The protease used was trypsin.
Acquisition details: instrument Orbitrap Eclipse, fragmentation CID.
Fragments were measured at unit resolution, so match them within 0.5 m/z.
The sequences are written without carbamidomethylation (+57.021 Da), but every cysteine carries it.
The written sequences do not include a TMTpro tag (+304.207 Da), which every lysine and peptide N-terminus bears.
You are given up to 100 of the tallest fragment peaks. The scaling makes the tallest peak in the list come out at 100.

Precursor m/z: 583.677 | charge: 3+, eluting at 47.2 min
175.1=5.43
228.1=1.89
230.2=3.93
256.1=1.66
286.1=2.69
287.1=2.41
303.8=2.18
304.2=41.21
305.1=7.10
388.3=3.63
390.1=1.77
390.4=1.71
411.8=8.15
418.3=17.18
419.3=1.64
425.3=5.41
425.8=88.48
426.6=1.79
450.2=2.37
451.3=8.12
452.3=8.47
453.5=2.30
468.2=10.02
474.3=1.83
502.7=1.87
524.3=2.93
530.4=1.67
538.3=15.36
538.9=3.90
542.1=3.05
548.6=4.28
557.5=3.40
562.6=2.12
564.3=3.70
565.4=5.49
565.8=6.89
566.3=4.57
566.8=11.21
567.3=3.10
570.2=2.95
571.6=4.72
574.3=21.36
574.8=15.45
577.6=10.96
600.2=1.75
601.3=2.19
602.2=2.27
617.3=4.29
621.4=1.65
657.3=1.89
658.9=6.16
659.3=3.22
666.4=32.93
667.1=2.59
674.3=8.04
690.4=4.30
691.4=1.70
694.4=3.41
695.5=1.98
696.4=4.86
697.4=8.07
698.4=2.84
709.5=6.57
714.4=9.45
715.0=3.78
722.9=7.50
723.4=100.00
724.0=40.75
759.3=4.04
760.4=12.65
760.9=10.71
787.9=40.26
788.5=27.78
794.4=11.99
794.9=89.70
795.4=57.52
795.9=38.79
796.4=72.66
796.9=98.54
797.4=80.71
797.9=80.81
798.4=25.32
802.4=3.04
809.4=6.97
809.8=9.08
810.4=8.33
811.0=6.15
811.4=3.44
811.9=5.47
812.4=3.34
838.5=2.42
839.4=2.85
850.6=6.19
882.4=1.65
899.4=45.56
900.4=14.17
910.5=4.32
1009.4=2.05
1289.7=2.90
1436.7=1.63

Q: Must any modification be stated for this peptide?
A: No, nothing to report.

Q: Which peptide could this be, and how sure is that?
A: LKPGAGPSEER (confident, 99%)

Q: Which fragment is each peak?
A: 175.1: y1 | 286.1: y2-H2O | 304.2: y2 | 418.3: b1 | 419.3: b1 isotope | 425.8: b2++ | 450.2: y9++ | 538.3: b5++ | 566.8: b6++ | 577.6: parent-H2O+++ | 617.3: y5 | 658.9: b8++ | 666.4: y10++ | 674.3: y6 | 714.4: b9-H2O++ | 723.4: b9++ | 787.9: b10++ | 802.4: y8 | 850.6: b2 | 899.4: y9 | 900.4: y9 isotope

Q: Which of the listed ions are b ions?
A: b1, b2, b5, b6, b8, b9 and b10.

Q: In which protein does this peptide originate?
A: Putative membrane protein (KY5_7092c, A0A291QJW4), residues 305 to 315.

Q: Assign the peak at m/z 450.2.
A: The peak at m/z 450.2 is the ion y9++, which here means the last 9 residues (PGAGPSEER), charge 2+.